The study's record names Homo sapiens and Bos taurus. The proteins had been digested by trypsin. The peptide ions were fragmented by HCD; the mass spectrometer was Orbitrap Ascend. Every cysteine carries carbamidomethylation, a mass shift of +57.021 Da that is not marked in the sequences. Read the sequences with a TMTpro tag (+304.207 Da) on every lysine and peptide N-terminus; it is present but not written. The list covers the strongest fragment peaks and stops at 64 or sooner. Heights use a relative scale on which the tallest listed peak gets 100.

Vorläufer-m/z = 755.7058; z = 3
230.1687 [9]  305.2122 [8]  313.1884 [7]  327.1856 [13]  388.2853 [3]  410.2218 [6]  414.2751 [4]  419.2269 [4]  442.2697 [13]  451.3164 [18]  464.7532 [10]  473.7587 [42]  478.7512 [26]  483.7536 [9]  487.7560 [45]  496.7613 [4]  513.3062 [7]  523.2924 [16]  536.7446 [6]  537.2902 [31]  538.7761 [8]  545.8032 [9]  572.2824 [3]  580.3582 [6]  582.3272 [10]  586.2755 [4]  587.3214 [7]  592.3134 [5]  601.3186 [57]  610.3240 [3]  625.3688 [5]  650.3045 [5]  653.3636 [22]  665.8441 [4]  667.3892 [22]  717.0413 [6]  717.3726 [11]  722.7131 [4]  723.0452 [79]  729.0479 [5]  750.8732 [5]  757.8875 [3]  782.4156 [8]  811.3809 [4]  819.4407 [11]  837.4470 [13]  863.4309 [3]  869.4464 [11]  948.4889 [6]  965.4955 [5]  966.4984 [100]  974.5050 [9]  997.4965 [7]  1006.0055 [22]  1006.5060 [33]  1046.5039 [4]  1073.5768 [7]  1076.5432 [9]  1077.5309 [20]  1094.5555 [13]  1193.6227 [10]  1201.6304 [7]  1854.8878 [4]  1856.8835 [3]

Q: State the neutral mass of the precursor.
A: 2264.096 Da; that is (m/z − 1.00728) times 3.

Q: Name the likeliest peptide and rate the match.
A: HAS[Phospho]APSHVQPSDSEK - high

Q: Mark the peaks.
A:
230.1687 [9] [unknown]  305.2122 [8] [whole tag]  313.1884 [7] [unknown]  327.1856 [13] [b4-H3PO4++]  388.2853 [3] [unknown]  410.2218 [6] [unknown]  414.2751 [4] [a1]  419.2269 [4] [b6-H3PO4++]  442.2697 [13] [b1]  451.3164 [18] [y1]  464.7532 [10] [unknown]  473.7587 [42] [unknown]  478.7512 [26] [unknown]  483.7536 [9] [y6++]  487.7560 [45] [b7-H3PO4++]  496.7613 [4] [unknown]  513.3062 [7] [b2]  523.2924 [16] [unknown]  536.7446 [6] [b7++]  537.2902 [31] [b8-H3PO4++]  538.7761 [8] [y7-H2O++]  545.8032 [9] [unknown]  572.2824 [3] [unknown]  580.3582 [6] [y2]  582.3272 [10] [b3-H3PO4]  586.2755 [4] [b8++]  587.3214 [7] [unknown]  592.3134 [5] [unknown]  601.3186 [57] [b9-H3PO4++]  610.3240 [3] [unknown]  625.3688 [5] [unknown]  650.3045 [5] [b9++]  653.3636 [22] [b4-H3PO4]  665.8441 [4] [y9++]  667.3892 [22] [y3]  717.0413 [6] [unknown]  717.3726 [11] [unknown]  722.7131 [4] [unknown]  723.0452 [79] [prec-H3PO4+++]  729.0479 [5] [unknown]  750.8732 [5] [b12-H3PO4++]  757.8875 [3] [y11++]  782.4156 [8] [y4]  811.3809 [4] [unknown]  819.4407 [11] [unknown]  837.4470 [13] [b6-H3PO4]  863.4309 [3] [y14-H3PO4++]  869.4464 [11] [y5]  948.4889 [6] [y6-H2O]  965.4955 [5] [unknown]  966.4984 [100] [y6]  974.5050 [9] [b7-H3PO4]  997.4965 [7] [unknown]  1006.0055 [22] [unknown]  1006.5060 [33] [unknown]  1046.5039 [4] [unknown]  1073.5768 [7] [b8-H3PO4]  1076.5432 [9] [y7-H2O]  1077.5309 [20] [y7-NH3]  1094.5555 [13] [y7]  1193.6227 [10] [y8]  1201.6304 [7] [b9-H3PO4]  1854.8878 [4] [unknown]  1856.8835 [3] [unknown]